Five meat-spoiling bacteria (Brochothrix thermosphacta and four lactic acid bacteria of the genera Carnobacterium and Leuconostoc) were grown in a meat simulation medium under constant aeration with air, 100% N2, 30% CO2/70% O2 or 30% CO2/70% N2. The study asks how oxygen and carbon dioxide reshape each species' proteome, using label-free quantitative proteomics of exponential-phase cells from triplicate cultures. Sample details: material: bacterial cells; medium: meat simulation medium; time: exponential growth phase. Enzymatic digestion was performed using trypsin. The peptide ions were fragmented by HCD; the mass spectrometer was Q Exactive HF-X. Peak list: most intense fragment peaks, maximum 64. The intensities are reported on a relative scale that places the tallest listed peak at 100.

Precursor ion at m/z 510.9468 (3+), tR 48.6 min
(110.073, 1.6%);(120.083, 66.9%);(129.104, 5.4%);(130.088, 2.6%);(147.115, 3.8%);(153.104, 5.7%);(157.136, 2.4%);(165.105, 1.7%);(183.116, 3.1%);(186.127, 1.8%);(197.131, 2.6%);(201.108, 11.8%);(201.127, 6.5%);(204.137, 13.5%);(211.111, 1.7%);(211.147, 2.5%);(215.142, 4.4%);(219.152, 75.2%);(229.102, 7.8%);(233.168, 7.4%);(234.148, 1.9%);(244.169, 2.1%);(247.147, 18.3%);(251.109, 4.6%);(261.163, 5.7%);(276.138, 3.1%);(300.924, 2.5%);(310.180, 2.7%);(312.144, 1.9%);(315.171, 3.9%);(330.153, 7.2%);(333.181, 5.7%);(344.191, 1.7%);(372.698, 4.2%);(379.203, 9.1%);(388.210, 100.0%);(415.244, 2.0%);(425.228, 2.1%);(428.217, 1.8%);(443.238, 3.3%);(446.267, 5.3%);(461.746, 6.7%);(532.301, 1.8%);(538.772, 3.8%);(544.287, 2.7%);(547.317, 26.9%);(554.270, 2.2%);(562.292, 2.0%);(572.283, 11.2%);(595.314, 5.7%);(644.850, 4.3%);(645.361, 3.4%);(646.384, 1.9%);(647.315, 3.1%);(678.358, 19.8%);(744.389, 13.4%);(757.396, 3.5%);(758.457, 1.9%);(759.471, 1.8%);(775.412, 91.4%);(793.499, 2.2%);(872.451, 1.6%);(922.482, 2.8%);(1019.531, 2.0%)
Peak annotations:
110.073 → H immonium
120.083 → F immonium
201.127 → a2
211.111 → b2-H2O
310.180 → b3-H2O
372.698 → y6++
428.217 → y7-NH3++
647.315 → y5
744.389 → y6
872.451 → y7
Match: EVVAIFQPHTFSR, 0.90
Modified residues: none
Molecular formula: C71H107N19O19
Calculated mass: 1529.7991 Da
Intensity explained: 16%
Bonds covered: 3 of 12
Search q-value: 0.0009
Organism: Brochothrix thermosphacta
Observed mass: 1529.819 Da
Order not fixed by the main ion series: E1-F6, H9-R13